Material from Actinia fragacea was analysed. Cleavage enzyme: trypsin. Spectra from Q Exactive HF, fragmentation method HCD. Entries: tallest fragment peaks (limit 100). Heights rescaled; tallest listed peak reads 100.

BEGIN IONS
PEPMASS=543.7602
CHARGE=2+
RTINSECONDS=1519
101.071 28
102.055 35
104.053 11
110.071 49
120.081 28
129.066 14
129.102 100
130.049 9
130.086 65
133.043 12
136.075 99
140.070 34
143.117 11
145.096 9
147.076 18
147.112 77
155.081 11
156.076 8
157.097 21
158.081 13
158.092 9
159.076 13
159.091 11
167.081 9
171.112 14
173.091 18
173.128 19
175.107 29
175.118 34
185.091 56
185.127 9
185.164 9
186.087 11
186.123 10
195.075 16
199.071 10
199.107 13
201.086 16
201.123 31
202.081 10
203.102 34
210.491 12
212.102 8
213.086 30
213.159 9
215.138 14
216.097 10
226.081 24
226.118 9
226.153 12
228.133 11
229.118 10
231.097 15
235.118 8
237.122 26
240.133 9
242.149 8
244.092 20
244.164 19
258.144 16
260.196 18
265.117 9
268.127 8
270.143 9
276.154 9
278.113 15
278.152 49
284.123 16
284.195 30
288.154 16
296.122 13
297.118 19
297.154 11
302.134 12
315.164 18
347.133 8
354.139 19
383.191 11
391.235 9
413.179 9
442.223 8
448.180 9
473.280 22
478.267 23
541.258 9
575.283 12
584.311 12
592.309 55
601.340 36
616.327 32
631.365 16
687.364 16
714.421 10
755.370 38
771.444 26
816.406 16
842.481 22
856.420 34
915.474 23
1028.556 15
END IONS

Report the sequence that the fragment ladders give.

The precursor ion at m/z 543.7602 carries charge 2+, so its neutral mass is 1085.506 Da.

y series, C-terminal residue first, counted from water plus a proton (19.018):
y1 147.112: +128.094 = K
y2 278.152: +131.040 = M
y3 391.235: +113.083 = L/I
y4 478.267: +87.032 = S
y5 592.309: +114.042 = N
y6 755.370: +163.061 = Y
y7 856.420: +101.050 = T
Step from the last y ion to MH+: 230.09 = possibly E + T, or M + V

Sequence with mass gaps: [230.09]TYNSLMK. Each L may be isoleucine.

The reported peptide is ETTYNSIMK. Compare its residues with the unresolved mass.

230.09 = ET (calculated 230.090)
The peptide's calculated mass is 1085.506 Da.

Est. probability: 99%
Ions assigned:
102.055,a1
104.053,imm. M
129.102,y1-H2O
130.086,y1-NH3
136.075,imm. Y
147.112,y1
203.102,a2
213.086,b2-H2O
231.097,b2
278.152,y2
297.154,NSI-H2O internal
315.164,NSI internal
391.235,y3
478.267,y4
575.283,y5-NH3
592.309,y5
755.370,y6
856.420,y7